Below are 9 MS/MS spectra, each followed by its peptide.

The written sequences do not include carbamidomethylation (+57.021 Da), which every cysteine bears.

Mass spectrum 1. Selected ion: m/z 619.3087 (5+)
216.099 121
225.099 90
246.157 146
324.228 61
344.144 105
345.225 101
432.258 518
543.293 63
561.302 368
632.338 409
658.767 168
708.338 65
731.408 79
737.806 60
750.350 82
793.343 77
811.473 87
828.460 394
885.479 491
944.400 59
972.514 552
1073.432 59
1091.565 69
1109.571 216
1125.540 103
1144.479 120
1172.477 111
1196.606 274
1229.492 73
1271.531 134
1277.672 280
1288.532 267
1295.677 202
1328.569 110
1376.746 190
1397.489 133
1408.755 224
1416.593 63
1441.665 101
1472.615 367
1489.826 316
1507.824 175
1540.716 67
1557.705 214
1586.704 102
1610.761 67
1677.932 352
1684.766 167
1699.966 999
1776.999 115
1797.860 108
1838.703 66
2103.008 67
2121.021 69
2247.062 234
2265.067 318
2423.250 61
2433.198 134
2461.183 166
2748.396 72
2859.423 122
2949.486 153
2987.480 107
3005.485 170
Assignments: 246.16 -> y2 +AR, 345.23 -> y3 +V, 432.26 -> y4 +S, 561.30 -> y5 +E, 632.34 -> y6 +A, 731.41 -> y7 +V, 828.46 -> y8 +P, 885.48 -> y9 +G, 972.51 -> y10 +S, 1109.57 -> y11 +H, 1196.61 -> y12 +S, 1295.68 -> y13 +V, 1408.76 -> y14 +L, 1507.82 -> y15 +V, 1677.93 -> y17 +GI, 1777.00 -> y18 +V, 2423.25 -> y24, 2748.40 -> y27 +TSH, 3005.49 -> y30 +GAE, 216.10 -> b3 +SGA, 658.77 -> b13++, 1472.62 -> b15 +VG, 1684.77 -> b17 +IV, 1797.86 -> b18 +L, 2121.02 -> b21 +VSH, 2265.07 -> b23 +SG, 2461.18 -> b25 +PV, 543.29 -> y5-H2O, 1091.57 -> y11-H2O, 1277.67 -> y13-H2O, 1489.83 -> y15-H2O, 2859.42 -> y28-H2O, 2987.48 -> y30-H2O, 2103.01 -> b21-H2O, 2247.06 -> b23-H2O, 2433.20 -> a25, 225.10 -> internal SH
Best candidate: SGAETSHEGHEGHVGIVLVSHSGPVAESVAR
ID confidence: near certain
Alternative assignments: nothing close
Elemental formula: C130H206N42O46
Theoretical neutral mass: 3091.5071 Da
Protein match: phosphoenolpyruvate--glycerone phosphotransferase (dhaM, A0ABY3ZC83)

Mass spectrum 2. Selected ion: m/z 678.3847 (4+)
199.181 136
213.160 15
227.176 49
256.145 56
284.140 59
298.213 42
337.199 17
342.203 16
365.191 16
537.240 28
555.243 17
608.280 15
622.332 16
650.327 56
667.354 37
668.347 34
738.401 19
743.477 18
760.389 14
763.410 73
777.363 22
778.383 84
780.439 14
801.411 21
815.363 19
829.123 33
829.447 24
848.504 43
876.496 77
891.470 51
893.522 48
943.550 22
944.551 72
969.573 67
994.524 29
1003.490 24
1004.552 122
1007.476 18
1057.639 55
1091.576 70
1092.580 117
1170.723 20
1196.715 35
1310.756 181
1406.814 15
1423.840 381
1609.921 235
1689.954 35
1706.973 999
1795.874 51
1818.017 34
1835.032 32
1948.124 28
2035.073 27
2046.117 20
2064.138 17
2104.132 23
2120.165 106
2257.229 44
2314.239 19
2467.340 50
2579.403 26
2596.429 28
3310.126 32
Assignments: 743.48 -> y7, 969.57 -> y9 +PE, 1196.72 -> y11 +AR, 1310.76 -> y12 +N, 1423.84 -> y13 +L, 1609.92 -> y14 +W, 1706.97 -> y15 +P, 1835.03 -> y16 +Q, 1948.12 -> y17 +L, 2120.17 -> y19 +GD, 2257.23 -> y20 +H, 2314.24 -> y21 +G, 227.18 -> b2 +LL, 763.41 -> b8, 876.50 -> b9 +L, 1004.55 -> b10 +Q, 1406.81 -> y13-NH3, 1689.95 -> y15-NH3, 1818.02 -> y16-NH3, 2046.12 -> y18-NH3, 2467.34 -> y23-NH3, 2579.40 -> y24-H2O, 199.18 -> a2, 848.50 -> a9, 256.15 -> internal PW-CO, 284.14 -> internal PW, 298.21 -> internal ALL, 365.19 -> internal GLGH, 738.40 -> internal PWLNAR
Best candidate: LLGLGHGDLQPWLNARPEVATALLR
ID confidence: near certain
Alternative assignments: nothing close
Elemental formula: C123H200N36O33
Theoretical neutral mass: 2709.5079 Da
Protein match: cAMP receptor protein (crp5, A0ABY3Z127)

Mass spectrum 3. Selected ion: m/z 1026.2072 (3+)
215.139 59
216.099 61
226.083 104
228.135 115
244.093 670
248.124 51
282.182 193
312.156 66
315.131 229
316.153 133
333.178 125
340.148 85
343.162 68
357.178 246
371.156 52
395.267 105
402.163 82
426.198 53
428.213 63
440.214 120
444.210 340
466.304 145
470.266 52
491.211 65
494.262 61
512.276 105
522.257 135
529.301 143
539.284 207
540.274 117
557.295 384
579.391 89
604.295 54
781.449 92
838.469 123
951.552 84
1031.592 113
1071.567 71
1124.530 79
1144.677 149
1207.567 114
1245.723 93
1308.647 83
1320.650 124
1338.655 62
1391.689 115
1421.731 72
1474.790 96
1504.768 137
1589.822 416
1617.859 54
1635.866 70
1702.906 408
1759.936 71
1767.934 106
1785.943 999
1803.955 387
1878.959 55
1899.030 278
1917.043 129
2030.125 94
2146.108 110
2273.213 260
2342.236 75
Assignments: 248.12 -> y3 +ASA, 491.21 -> y5 +NE, 604.30 -> y6 +L, 316.15 -> b3 +TVD, 444.21 -> b4 +Q, 557.30 -> b5 +L, 838.47 -> b8 +PAL, 951.55 -> b9 +L, 2146.11 -> b20, 426.20 -> b4-H2O, 539.28 -> b5-H2O, 1899.03 -> b18-NH3, 2342.24 -> b22-H2O, 529.30 -> a5, 282.18 -> internal LPA, 315.13 -> internal NEA, 343.16 -> internal VDQ, 357.18 -> internal DQL, 395.27 -> internal LPAL, 402.16 -> internal NEAS, 428.21 -> internal LNEA, 466.30 -> internal PALLA, 470.27 -> internal LLNE, 579.39 -> internal PALLAL
Best candidate: TVDQLPALLALSDLHLTNDDLTLLNEASA
ID confidence: very likely
Alternative assignments: nothing close
Elemental formula: C134H222N34O48
Theoretical neutral mass: 3075.5976 Da
Protein match: General stress protein 69 (yhdN7, A0ABY3Z3K4)

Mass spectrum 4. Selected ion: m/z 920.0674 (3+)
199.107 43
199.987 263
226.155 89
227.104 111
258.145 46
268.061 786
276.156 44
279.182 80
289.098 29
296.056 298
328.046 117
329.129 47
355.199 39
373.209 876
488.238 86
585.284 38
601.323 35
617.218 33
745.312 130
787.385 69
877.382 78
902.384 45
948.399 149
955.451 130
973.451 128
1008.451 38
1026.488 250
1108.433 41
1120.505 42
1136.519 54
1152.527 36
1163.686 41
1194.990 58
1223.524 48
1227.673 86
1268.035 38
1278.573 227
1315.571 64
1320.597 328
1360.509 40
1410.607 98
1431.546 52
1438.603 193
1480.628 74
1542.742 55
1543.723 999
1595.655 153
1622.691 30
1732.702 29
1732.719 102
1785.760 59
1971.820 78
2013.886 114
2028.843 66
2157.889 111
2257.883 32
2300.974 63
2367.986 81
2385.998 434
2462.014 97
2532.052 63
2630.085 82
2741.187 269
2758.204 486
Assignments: 276.16 -> y2 +EK, 373.21 -> y3 +P, 488.24 -> y4 +D, 601.32 -> y5 +L, 787.39 -> y7 +GE, 973.45 -> y9 +GE, 1136.52 -> y10 +Y, 1320.60 -> y12 +PS, 1480.63 -> y13 +C, 1595.66 -> y14 +D, 1732.72 -> y15 +H, 902.38 -> y16++ +A, 2013.89 -> y18 +PI, 2462.01 -> y22, 2630.09 -> y24 +PA, 226.16 -> b2 +KP, 585.28 -> b6, 745.31 -> b7 +C, 955.45 -> b9 +PI, 1026.49 -> b10 +A, 1278.57 -> b12 +HD, 1438.60 -> b13 +C, 1622.69 -> b15 +PS, 1785.76 -> b16 +Y, 1971.82 -> b18 +GE, 2028.84 -> b19 +G, 2157.89 -> b20 +E, 2386.00 -> b22 +LD, 258.15 -> y2-H2O, 355.20 -> y3-H2O, 279.18 -> b3-H2O, 2367.99 -> b22-H2O, 1410.61 -> a13, 2758.20 -> precursor, 199.11 -> internal PE-CO, 227.10 -> internal PE, 289.10 -> internal ACG, 329.13 -> internal PAC, 617.22 -> internal PACGAC
Best candidate: KPACGACPIAHDCPSYGEGELDPEK
ID confidence: near certain
Alternative assignments: nothing close
Elemental formula: C115H176N32O41S3
Theoretical neutral mass: 2757.1833 Da
Protein match: Endonuclease III (pdg, A0ABY3Z225)

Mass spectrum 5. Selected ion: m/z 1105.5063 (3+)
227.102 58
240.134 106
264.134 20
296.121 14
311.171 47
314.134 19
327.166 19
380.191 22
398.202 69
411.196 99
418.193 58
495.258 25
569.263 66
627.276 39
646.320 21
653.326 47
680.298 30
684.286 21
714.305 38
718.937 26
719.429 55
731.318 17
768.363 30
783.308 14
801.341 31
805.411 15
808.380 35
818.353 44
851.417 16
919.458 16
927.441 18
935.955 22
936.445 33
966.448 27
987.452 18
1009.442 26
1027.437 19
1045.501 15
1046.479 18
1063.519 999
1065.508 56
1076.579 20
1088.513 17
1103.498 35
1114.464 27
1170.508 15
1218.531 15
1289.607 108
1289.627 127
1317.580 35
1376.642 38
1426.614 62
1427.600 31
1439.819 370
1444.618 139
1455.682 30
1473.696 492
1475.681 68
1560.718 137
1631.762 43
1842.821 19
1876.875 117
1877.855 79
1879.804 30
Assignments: 411.20 -> y4, 569.26 -> y6 +GT, 768.36 -> y8 +AQ, 1063.52 -> y11 +PPT, 1289.61 -> y13 +PE, 1376.64 -> y14 +S, 1473.70 -> y15 +P, 1560.72 -> y16 +S, 1631.76 -> y17 +A, 935.96 -> y20++ +PAA, 418.19 -> b4, 731.32 -> b7 +PSE, 818.35 -> b8 +S, 1444.62 -> b16, 680.30 -> y7-NH3, 1045.50 -> y11-H2O, 1046.48 -> y11-NH3, 1455.68 -> y15-H2O, 927.44 -> y20-NH3++, 314.13 -> b3-NH3, 1426.61 -> b16-H2O, 1427.60 -> b16-NH3, 227.10 -> internal PE, 240.13 -> internal APA, 311.17 -> internal APAA, 327.17 -> internal AASP, 398.20 -> internal PTAQ, 495.26 -> internal PPTAQ
Best candidate: TTQSPSESPADSGAGAPAAASPSPEPPTAQGTPTHG
ID confidence: very likely
Alternative assignments: nothing close
Elemental formula: C137H212N40O56
Theoretical neutral mass: 3313.4971 Da
Protein match: Ribosomal-protein-alanine N-acetyltransferase (SRIMR7_22555, A0ABY3Z465)

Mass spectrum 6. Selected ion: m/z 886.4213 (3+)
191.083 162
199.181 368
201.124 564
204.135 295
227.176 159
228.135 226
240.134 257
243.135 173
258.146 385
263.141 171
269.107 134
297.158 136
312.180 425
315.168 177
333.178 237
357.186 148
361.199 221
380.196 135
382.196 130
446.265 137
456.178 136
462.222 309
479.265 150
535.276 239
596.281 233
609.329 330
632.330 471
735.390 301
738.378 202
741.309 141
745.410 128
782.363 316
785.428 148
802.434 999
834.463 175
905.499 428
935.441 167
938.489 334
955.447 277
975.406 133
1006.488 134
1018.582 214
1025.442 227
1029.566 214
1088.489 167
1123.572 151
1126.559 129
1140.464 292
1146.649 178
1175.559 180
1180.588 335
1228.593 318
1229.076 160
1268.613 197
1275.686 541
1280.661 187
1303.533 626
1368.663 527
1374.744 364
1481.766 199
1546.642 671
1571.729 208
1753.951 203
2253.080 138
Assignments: 462.22 -> y4, 632.33 -> y6 +AV, 745.41 -> y7 +I, 802.43 -> y8 +G, 1029.57 -> y10 +NI, 228.14 -> b2 +IN, 357.19 -> b3 +E, 258.15 -> y2-H2O, 741.31 -> b7-H2O, 955.45 -> b9-H2O
Best candidate: INEDEGTITYFDTENIGIAVDAEK
ID confidence: very likely
Alternative assignments: nothing close
Elemental formula: C115H177N27O45
Theoretical neutral mass: 2656.2392 Da
Protein match: Dihydrolipoamide acetyltransferase component of pyruvate dehydrogenase complex (dlaT, A0ABY3Z7Y8)
Probable co-eluting peptide: SLGFDENAFGHISTGGGASLEYLEGK, 3+, precursor 886.09. Ions: 201.12 -> b2, 204.14 -> y2, 333.18 -> y3, 446.27 -> y4, 609.33 -> y5, 938.49 -> y8, 1123.57 -> y11, 1180.59 -> y12, 1368.66 -> y14

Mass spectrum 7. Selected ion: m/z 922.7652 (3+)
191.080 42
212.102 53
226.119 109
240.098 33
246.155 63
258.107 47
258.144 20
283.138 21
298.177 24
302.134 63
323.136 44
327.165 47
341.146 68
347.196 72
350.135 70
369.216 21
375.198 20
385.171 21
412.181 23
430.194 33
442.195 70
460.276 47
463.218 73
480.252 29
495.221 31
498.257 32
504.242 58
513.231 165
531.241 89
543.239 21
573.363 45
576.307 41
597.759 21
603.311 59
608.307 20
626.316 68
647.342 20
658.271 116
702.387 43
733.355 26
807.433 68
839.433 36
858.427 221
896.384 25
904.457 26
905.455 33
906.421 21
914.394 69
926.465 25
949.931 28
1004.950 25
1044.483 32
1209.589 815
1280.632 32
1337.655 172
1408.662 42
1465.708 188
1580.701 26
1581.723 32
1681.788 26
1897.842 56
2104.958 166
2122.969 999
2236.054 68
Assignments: 246.16 -> y2 +AR, 375.20 -> y3 +E, 504.24 -> y4 +E, 603.31 -> y5 +V, 702.39 -> y6 +V, 839.43 -> y7 +H, 926.47 -> y8 +S, 1209.59 -> y11 +PGE, 1280.63 -> y12 +A, 1337.66 -> y13 +G, 1408.66 -> y14 +A, 1465.71 -> y15 +G, 733.36 -> y15++, 1580.70 -> y16 +D, 1681.79 -> y17 +T, 1897.84 -> y19 +TD, 2122.97 -> y21 +PQ, 2236.05 -> y22 +I, 302.13 -> b3 +TAE, 430.19 -> b4 +Q, 531.24 -> b5 +T, 1004.95 -> y20-NH3++, 2104.96 -> y21-H2O, 412.18 -> b4-H2O, 513.23 -> b5-H2O, 626.32 -> b6-H2O, 226.12 -> internal PQ, 240.10 -> internal EQ-H2O, 258.11 -> internal EQ, 283.14 -> internal GAPG, 327.17 -> internal PQT, 442.20 -> internal PQTD, 543.24 -> internal PQTDT, 658.27 -> internal PQTDTD
Best candidate: TAEQTIPQTDTDGAGAPGESHVVEEAR
ID confidence: near certain
Alternative assignments: nothing close
Elemental formula: C113H180N34O47
Theoretical neutral mass: 2765.2740 Da
Protein match: histidine kinase (SRIMR7_12860, A0ABY3YZW9)

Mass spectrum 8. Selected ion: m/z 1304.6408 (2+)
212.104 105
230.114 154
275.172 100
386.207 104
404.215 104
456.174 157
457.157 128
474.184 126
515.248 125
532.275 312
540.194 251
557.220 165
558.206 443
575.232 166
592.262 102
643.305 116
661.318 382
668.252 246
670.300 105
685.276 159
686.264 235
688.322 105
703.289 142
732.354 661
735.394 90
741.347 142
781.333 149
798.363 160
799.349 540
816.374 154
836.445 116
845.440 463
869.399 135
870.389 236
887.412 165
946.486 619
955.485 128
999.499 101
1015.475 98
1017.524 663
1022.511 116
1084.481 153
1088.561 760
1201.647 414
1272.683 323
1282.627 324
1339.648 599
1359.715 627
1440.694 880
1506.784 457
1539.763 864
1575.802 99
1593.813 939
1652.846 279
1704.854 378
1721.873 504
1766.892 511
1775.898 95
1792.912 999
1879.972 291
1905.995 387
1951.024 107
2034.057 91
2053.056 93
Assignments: 275.17 -> y2 +QK, 404.22 -> y3 +E, 532.28 -> y4 +Q, 661.32 -> y5 +E, 732.35 -> y6 +A, 845.44 -> y7 +L, 946.49 -> y8 +T, 1017.52 -> y9 +A, 1088.56 -> y10 +A, 1201.65 -> y11 +L, 1272.68 -> y12 +A, 1359.72 -> y13 +S, 1506.78 -> y14 +F, 1593.81 -> y15 +S, 1721.87 -> y16 +Q, 1792.91 -> y17 +A, 1906.00 -> y18 +L, 2034.06 -> y19 +Q, 230.11 -> b2 +QT, 474.18 -> b4 +ED, 575.23 -> b5 +T, 703.29 -> b6 +Q, 816.37 -> b7 +L, 887.41 -> b8 +A, 1015.48 -> b9 +Q, 386.21 -> y3-H2O, 515.25 -> y4-NH3, 643.31 -> y5-H2O, 1575.80 -> y15-H2O, 1704.85 -> y16-NH3, 1775.90 -> y17-NH3, 212.10 -> b2-H2O, 456.17 -> b4-H2O, 457.16 -> b4-NH3, 557.22 -> b5-H2O, 558.21 -> b5-NH3, 685.28 -> b6-H2O, 686.26 -> b6-NH3, 798.36 -> b7-H2O, 799.35 -> b7-NH3, 869.40 -> b8-H2O, 870.39 -> b8-NH3
Best candidate: QTEDTQLAQSFSALAATLAEQEQK
ID confidence: near certain
Alternative assignments: nothing close
Elemental formula: C110H178N30O43
Theoretical neutral mass: 2607.2664 Da
Protein match: Isocitrate dehydrogenase [NADP] (icd2, A0ABY3ZAJ5)

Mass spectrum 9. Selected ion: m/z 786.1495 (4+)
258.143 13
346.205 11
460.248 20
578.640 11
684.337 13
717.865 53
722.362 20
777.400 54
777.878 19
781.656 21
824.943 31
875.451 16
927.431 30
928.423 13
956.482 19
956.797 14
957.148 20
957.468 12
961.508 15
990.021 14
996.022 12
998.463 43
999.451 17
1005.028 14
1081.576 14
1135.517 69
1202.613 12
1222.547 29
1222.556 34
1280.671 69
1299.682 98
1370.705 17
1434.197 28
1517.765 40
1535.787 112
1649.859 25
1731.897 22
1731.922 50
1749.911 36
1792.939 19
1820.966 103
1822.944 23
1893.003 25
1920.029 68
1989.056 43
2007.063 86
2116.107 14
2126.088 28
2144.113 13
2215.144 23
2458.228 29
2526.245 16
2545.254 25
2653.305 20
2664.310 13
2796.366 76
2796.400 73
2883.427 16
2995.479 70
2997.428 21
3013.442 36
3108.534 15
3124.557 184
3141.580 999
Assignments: 346.21 -> y3 +AQK, 460.25 -> y4 +N, 684.34 -> y6 +SH, 927.43 -> y8 +DQ, 998.46 -> y9 +A, 1135.52 -> y10 +H, 1222.56 -> y11 +S, 1370.71 -> y27++, 1081.58 -> b10, 1280.67 -> b13 +GAA, 717.87 -> b15++ +PG, 1535.79 -> b16 +T, 824.94 -> b17++ +L, 1749.91 -> b18 +T, 875.45 -> b18++, 1820.97 -> b19 +A, 1920.03 -> b20 +V, 2007.06 -> b21 +S, 2144.11 -> b22 +H, 2215.14 -> b23 +A, 777.40 -> b24+++ +D, 2458.23 -> b25 +Q, 2545.25 -> b26 +S, 2796.37 -> b28 +HN, 1434.20 -> b29++ +A, 956.48 -> b29+++, 2995.48 -> b30 +Q, 258.14 -> y2-NH3, 1517.77 -> b16-H2O, 1731.92 -> b18-H2O, 1989.06 -> b21-H2O, 2126.09 -> b22-H2O, 2664.31 -> b27-H2O, 2116.11 -> a22, 781.66 -> precursor-H2O++++, 3141.58 -> precursor
Best candidate: SGTRPSLRPEGAAPGTLTAVSHADQSHNAQK
ID confidence: near certain
Alternative assignments: nothing close
Elemental formula: C130H213N45O46
Theoretical neutral mass: 3140.5711 Da
Protein match: UDP-N-acetylmuramoyl-L-alanyl-D-glutamate--2,6-diaminopimelate ligase (murE, A0ABY3ZAI1)

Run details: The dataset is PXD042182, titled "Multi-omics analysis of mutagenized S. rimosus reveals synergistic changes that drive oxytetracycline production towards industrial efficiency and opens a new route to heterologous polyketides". Sample from Streptomyces rimosus subsp. rimosus. Multi-omics comparison of wild-type Streptomyces rimosus with a classical-mutagenesis oxytetracycline hyperproducer, and a derivative in which the oxytetracycline cluster was deleted, grown in mannitol minimal medium. Label-free proteomes were taken during the oxytetracycline production phase (24 h) in biological triplicates. The runs here are MaxQuant peak-list partitions that each contain spectra from all samples. Protease used: trypsin. The peptides were measured on Q Exactive HF. Multiply charged fragments may be listed at their singly charged m/z, since the data were charge-deconvoluted.